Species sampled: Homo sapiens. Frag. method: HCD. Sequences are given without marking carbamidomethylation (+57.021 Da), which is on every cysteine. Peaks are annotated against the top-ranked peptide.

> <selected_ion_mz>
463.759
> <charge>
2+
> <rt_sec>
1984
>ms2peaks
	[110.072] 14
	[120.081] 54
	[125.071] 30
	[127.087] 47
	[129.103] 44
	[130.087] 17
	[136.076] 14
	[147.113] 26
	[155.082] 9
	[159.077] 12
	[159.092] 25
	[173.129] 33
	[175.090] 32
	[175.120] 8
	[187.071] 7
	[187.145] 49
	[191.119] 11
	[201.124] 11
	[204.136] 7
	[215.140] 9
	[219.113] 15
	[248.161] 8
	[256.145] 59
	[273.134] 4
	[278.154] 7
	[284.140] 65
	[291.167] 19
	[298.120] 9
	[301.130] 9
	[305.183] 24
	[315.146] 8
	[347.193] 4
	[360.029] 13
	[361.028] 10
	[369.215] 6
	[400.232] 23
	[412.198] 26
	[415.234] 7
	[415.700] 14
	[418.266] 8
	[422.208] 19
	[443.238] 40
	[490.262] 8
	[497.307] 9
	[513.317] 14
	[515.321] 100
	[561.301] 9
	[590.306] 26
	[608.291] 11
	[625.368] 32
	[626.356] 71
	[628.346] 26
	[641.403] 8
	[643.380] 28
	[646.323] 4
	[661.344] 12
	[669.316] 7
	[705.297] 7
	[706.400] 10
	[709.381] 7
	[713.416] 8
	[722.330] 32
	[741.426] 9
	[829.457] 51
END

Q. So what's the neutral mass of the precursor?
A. By the relation M = (m/z − 1.00728) × 2, M is 925.503 Da.

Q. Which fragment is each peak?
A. 129.103 y1-H2O | 130.087 y1-NH3 | 147.113 y1 | 159.077 internal GT | 159.092 imm(W) | 201.124 y4-NH3++ | 248.161 y2 | 256.145 a2 | 284.140 b2 | 305.183 y3 | 315.146 internal WQ | 369.215 internal PLGT | 412.198 b3 | 415.234 y7++ | 418.266 y4 | 497.307 y5-H2O | 515.321 y5 | 625.368 y6-H2O | 626.356 y6-NH3 | 643.380 y6 | 661.344 b6-H2O | 829.457 y7

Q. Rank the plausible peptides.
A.
- PWQPLGTK | 99%